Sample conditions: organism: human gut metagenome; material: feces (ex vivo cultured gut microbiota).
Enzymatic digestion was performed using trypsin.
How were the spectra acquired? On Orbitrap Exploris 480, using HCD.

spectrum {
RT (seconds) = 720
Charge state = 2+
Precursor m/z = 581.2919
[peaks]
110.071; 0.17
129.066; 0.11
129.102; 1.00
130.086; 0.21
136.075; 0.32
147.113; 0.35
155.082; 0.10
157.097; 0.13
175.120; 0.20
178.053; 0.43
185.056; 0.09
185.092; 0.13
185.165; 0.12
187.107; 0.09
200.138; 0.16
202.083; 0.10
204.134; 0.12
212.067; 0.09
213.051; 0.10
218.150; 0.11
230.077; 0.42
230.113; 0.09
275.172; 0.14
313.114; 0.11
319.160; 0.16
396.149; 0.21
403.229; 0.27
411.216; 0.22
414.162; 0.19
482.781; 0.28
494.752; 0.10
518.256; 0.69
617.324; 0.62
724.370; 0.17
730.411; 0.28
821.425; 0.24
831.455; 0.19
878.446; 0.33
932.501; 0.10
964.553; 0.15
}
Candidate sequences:
* DNTTIVN(+0.98)GAGAK (prob. 0.99)
Molecular formula: C47H80N14O20; Calculated monoisotopic mass: 1160.5673 Da; Bonds covered: 9 of 11; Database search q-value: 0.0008; Order taken from the database: D1-N2, G8-A9
Identified fragments: 129.066 [int. GA] | 129.102 [y1-18] | 130.086 [y1-17] | 147.113 [y1] | 200.138 [y2-18] | 202.083 [a2] | 212.067 [b2-18] | 213.051 [b2-17] | 218.150 [y2] | 230.077 [b2] | 275.172 [y3] | 313.114 [b3-18] | 403.229 [y5] | 414.162 [b4-18] | 518.256 [y6] | 617.324 [y7] | 730.411 [y8] | 831.455 [y9] | 932.501 [y10]